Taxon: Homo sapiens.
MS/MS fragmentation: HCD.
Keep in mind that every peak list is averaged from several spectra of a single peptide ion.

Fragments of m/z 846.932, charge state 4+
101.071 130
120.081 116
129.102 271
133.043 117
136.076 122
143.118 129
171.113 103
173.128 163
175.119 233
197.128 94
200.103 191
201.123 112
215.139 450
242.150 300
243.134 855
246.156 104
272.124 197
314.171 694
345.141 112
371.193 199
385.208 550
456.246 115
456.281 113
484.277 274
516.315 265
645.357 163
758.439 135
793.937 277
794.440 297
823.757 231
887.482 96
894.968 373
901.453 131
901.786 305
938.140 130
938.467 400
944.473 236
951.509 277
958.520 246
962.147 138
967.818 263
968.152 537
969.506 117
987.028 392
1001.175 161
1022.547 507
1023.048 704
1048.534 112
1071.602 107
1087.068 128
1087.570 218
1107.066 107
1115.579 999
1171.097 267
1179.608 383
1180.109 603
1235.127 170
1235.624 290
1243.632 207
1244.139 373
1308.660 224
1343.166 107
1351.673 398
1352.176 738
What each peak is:
101.071 → immonium Q
129.102 → y1-H2O
133.043 → immonium C(cam)
143.118 → int. AV-CO
171.113 → int. AV
173.128 → int. LS-CO
200.103 → int. AQ
201.123 → int. LS
215.139 → a2
242.150 → int. LQ
243.134 → b2
272.124 → int. EAA
314.171 → b3
345.141 → int. QSE
371.193 → int. EAAV
385.208 → b4
456.281 → a5
484.277 → b5
516.315 → y5
645.357 → y6
758.439 → y7
793.937 → y14++
794.440 → y14++ M+1
887.482 → y8
894.968 → y16++
901.453 → y25+++
901.786 → y25+++ M+1
951.509 → y17++
958.520 → y9
967.818 → y27+++
968.152 → y27+++ M+1
987.028 → y18++
1022.547 → y19++
1023.048 → y19++ M+1
1071.602 → y10
1087.068 → y20++
1087.570 → y20++ M+1
1107.066 → y21-NH3++
1115.579 → y21++
1171.097 → y22-NH3++
1179.608 → y22++
1180.109 → y22++ M+1
1235.127 → y23-NH3++
1235.624 → y23-NH3++ M+1
1243.632 → y23++
1244.139 → y23++ M+1
1343.166 → y25-NH3++
1351.673 → y25++
1352.176 → y25++ M+1
Top candidate: LEAAVAQSEQQGEAALSDARC[+57.0215]KLAELEGALQK (0.99)
Intensity explained: 86%; Bond coverage: 20 of 31